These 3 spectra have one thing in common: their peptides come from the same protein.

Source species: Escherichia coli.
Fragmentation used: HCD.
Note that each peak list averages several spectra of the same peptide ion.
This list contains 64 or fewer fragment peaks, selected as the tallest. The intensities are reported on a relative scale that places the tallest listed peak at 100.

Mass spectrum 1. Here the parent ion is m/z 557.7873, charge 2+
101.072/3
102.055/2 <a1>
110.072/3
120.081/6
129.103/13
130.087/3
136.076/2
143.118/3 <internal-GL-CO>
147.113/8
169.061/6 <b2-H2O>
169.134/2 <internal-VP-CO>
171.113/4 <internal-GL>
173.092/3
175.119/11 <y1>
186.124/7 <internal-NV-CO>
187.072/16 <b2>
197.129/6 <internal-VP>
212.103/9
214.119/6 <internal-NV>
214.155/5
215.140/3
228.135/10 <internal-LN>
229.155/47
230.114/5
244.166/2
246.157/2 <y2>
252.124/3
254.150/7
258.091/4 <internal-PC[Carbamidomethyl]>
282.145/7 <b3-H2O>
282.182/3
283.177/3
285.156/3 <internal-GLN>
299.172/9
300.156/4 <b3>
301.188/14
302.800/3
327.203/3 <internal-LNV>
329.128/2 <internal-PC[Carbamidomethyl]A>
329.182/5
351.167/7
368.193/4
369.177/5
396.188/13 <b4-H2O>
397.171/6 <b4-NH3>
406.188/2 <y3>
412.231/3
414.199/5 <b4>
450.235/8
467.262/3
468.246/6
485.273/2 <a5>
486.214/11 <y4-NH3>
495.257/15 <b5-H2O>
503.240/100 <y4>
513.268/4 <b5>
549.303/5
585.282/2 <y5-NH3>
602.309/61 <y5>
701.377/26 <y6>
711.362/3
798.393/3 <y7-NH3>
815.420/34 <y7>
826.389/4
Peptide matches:
  EGLNVVPC[Carbamidomethyl]AR [confident, 99%]

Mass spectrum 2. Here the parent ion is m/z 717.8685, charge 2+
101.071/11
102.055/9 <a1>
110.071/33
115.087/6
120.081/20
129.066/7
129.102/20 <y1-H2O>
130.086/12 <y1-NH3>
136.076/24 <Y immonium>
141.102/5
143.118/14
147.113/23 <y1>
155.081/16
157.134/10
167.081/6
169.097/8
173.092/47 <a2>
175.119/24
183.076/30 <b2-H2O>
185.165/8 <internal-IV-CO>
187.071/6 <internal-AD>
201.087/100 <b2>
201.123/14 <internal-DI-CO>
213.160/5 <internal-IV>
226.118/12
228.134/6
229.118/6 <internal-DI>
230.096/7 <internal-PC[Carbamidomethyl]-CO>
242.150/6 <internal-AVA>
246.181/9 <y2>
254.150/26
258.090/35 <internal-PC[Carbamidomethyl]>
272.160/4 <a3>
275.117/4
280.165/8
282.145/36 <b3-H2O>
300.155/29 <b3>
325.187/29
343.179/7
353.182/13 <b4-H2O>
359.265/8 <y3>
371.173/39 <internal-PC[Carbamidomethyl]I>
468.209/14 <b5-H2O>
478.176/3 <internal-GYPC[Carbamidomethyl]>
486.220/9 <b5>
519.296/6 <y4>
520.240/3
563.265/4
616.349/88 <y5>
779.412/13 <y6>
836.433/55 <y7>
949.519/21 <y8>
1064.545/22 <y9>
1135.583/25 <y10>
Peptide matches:
  EAVADIGYPC[Carbamidomethyl]IVK [confident, 99%]

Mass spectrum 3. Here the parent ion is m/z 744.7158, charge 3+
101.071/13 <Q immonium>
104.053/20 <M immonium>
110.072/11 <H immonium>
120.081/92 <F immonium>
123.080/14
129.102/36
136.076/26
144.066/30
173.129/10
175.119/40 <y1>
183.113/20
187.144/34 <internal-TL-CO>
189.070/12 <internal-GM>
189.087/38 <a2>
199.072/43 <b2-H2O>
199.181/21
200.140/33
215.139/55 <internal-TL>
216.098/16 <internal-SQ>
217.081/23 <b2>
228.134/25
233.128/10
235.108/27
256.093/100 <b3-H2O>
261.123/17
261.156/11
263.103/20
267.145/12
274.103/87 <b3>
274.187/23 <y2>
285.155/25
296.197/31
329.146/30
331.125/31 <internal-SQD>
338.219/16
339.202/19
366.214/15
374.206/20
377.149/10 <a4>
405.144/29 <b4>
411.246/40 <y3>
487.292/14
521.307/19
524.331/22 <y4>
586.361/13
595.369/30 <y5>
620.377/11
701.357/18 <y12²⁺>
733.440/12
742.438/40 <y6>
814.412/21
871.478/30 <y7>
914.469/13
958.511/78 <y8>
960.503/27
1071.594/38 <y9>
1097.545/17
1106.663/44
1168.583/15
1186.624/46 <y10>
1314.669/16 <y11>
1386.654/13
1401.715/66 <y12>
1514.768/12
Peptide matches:
  DTGMVTLISQDLSEFALHVR [confident, 99%]

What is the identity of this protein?
Formate-dependent phosphoribosylglycinamide formyltransferase (purT, P33221).

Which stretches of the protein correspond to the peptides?
EGLNVVPCAR (97-106), EAVADIGYPCIVK (143-155), DTGMVTLISQDLSEFALHVR (286-305).

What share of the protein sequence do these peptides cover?
covered=43; length=392 residues; coverage=11%